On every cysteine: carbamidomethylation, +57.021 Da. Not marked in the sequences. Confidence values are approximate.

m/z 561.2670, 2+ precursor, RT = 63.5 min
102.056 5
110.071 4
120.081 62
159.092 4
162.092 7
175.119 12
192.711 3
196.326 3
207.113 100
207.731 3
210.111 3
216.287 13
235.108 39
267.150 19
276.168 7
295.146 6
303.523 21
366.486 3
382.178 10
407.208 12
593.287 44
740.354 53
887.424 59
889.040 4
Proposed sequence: SFFFWMTR
Est. probability: 0.99
Close rivals: -
PTMs: none
Monoisotopic mass: 1120.5164 Da
Matched intensity: 86%
From protein: Sporulation protein YhbH (yhbH, A0ABT6TD60)
Residues: 229-236
Observed mass: 1120.519 Da
Stretches of unproven order: S1-F2
Ions assigned: 207.113 [a2], 120.081 [imm F], 887.424 [y6], 740.354 [y5], 593.287 [y4], 235.108 [b2], 267.150 [FF-CO internal], 175.119 [y1], 407.208 [y3], 382.178 [b3], 276.168 [y2], 295.146 [FF internal], 159.092 [imm W]

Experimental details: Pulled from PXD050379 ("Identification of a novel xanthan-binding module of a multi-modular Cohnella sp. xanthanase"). The sample comes from Cohnella sp. Experimental condition: strain: 56 VKM B-36720; genome: JAZDQE000000000; material: culture supernatant (secretome); extract: in-gel tryptic digest. Protease for the digest: trypsin. Data were collected with HCD fragmentation on Q Exactive HF.